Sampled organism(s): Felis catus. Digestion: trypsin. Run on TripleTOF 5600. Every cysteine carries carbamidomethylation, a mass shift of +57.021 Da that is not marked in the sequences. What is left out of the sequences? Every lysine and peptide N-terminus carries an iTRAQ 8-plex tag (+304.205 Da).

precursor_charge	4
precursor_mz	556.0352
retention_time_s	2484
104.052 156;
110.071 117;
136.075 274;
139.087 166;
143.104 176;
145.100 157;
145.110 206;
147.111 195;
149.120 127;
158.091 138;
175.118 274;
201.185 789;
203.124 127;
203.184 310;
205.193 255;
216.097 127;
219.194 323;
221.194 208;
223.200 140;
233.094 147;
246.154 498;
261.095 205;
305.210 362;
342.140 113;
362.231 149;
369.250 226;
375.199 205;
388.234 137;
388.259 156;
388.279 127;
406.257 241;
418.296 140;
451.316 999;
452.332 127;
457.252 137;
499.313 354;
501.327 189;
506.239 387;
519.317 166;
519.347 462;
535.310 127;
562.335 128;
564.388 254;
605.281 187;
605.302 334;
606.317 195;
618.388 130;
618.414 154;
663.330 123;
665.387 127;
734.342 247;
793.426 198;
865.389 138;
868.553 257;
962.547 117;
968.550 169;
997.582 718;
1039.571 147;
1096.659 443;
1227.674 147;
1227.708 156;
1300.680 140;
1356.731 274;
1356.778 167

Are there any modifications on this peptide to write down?
No modification to report.

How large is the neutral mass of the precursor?
A neutral mass of 2220.112 Da follows from (m/z − 1.00728) × 4.

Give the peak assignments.
y1 (175.118), y2 (246.154), y3 (375.199), y4 (506.239), y5 (605.302), y6 (734.342), y7 (865.389), b2 (868.553), b3 (997.582), b4 (1096.659), b5 (1227.708), b6 (1356.731), y1-NH3 (158.091), imm M (104.052), whole tag (305.210)

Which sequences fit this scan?
KMEVMEMEVMEAR
Confidence: 99%